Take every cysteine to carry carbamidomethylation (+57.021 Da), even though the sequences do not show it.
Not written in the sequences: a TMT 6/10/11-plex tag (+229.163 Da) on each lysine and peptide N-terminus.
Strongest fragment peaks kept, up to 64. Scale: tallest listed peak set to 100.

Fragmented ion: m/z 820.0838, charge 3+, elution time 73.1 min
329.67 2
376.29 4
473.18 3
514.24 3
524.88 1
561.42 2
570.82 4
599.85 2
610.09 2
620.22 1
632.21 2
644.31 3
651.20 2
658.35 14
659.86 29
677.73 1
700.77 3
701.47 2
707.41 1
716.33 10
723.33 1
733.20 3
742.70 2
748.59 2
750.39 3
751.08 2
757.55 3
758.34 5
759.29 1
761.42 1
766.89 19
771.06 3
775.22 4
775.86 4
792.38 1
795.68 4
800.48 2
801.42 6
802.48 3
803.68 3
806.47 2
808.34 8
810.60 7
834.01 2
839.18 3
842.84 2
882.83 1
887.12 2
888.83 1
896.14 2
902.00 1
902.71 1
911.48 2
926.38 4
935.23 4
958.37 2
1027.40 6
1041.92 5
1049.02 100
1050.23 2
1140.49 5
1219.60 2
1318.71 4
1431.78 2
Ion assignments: y4 2+ (329.67), y7 2+ (514.24), y8 2+ (570.82), b4 (632.21), y4 (658.35), b11 2+ (659.86), b12 2+ (716.33), b5 (733.20), b13 2+ (766.89), y13-H3PO4 2+ (771.06), b14-H3PO4 2+ (801.42), y6 (926.38), b7 (935.23), y7 (1027.40), b18 2+ (1041.92), y8 (1140.49), b11 (1318.71), b12 (1431.78)
Sequences that fit:
#1 SSDITSDLGNVLTS[Phospho]TPNAK: 0.50
#2 SSDITSDLGNVLTST[Phospho]PNAK: 0.45

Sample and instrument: In terms of species, the sample is from Homo sapiens. Recorded for this sample: strain: HEK293T; material: cells; extract: phosphopeptide enrichment (Fe-NTA); fraction: 6. Proteins were subjected to digestion with trypsin. Spectra were recorded on Orbitrap Fusion Lumos using CID fragmentation. Fragments were measured at unit resolution, so match them within 0.5 m/z.